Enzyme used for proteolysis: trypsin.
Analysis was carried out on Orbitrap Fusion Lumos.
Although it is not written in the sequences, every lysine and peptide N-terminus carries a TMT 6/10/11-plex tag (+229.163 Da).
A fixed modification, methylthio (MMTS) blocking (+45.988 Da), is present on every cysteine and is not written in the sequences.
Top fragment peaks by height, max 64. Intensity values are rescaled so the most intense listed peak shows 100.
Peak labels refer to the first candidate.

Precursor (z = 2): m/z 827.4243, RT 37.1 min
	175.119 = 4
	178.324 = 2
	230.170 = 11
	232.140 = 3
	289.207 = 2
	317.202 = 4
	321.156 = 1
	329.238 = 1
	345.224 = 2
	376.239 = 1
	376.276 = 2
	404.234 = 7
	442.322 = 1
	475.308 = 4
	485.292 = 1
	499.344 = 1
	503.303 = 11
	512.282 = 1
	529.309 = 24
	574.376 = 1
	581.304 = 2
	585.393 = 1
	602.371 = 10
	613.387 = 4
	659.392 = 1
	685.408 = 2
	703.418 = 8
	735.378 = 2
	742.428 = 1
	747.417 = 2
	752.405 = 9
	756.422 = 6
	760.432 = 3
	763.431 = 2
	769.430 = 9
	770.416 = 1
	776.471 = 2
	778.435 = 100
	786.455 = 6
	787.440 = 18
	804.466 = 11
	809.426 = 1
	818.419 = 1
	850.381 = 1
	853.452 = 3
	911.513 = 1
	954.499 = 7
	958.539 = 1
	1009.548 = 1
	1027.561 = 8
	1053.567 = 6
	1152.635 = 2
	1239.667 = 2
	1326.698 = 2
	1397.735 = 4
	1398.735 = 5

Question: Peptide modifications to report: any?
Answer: Yes. To report: phosphorylation on S9.

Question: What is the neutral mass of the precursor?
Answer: The value is 1652.834 Da, the product of (m/z − 1.00728) and 2.

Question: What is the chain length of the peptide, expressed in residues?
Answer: Length: 14 residues.

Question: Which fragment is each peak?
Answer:
- 175.119: y(1)
- 232.140: y(2)
- 345.224: y(3)
- 529.309: y(5)
- 850.381: y(8)
- 317.202: b(1)
- 404.234: b(2)
- 503.303: b(3)
- 602.371: b(4)
- 703.418: b(5)
- 804.466: b(6)
- 958.539: b(8)
- 512.282: y(5)-17
- 752.405: y(8)-98
- 853.452: y(9)-98
- 954.499: y(10)-98
- 1053.567: y(11)-98
- 1152.635: y(12)-98
- 1239.667: y(13)-98
- 485.292: b(3)-18
- 685.408: b(5)-18
- 786.455: b(6)-18
- 1027.561: b(9)-98
- 289.207: a(1)
- 376.239: a(2)
- 475.308: a(3)
- 574.376: a(4)
- 776.471: a(6)
- 778.435: parent-98^2+
- 818.419: parent-18^2+
- 230.170: tag ion

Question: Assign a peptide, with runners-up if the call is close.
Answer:
* SSVVTTPGS(ph)PSLGR (confident)